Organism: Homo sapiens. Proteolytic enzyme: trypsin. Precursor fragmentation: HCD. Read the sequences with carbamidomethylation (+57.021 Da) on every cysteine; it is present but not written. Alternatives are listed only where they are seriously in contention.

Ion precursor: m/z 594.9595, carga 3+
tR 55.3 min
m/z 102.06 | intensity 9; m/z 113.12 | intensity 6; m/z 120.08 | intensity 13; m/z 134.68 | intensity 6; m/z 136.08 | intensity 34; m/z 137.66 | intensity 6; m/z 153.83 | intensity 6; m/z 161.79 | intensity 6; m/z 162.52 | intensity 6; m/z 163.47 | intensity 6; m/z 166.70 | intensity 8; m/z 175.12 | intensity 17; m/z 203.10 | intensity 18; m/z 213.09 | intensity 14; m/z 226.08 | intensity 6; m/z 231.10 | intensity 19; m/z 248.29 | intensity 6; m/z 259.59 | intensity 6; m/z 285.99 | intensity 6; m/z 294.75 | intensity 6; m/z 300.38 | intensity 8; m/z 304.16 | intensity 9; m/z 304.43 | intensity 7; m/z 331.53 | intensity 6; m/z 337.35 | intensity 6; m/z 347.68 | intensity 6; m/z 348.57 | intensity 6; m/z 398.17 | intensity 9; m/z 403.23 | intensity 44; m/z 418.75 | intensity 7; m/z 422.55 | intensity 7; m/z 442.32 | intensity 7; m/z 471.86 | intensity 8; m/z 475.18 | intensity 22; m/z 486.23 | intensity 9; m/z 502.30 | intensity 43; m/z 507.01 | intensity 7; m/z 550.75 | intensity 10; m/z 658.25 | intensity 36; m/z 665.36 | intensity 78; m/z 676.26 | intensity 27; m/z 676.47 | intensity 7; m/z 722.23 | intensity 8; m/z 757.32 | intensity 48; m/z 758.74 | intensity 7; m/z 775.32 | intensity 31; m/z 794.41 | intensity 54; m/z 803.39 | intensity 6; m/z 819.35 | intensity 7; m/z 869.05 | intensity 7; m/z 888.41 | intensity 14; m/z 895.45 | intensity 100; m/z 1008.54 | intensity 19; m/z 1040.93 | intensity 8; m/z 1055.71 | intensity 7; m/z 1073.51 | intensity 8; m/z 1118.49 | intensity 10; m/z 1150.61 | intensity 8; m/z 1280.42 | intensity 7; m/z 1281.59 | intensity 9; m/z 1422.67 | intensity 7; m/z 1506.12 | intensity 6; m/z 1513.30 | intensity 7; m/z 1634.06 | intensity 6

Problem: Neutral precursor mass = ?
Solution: From (m/z − 1.00728) × 3 we get 1781.857 Da.

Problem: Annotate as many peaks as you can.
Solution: 175.12 (y(1)); 304.16 (y(2)); 403.23 (y(3)); 502.30 (y(4)); 665.36 (y(5)); 794.41 (y(6)); 895.45 (y(7)); 1008.54 (y(8)); 213.09 (b(2)); 475.18 (b(4)); 676.26 (b(7)); 775.32 (b(8)); 888.41 (b(9)); 1118.49 (b(11)); 658.25 (b(7)-H2O); 757.32 (b(8)-H2O); 203.10 (int TE-CO); 231.10 (int TE); 102.06 (Imm-E); 120.08 (Imm-F); 136.08 (Imm-Y)

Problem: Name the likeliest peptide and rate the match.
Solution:
  PDFDGGSVITEYVVER: 99%

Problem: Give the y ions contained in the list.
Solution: y1, y2, y3, y4, y5, y6, y7 and y8.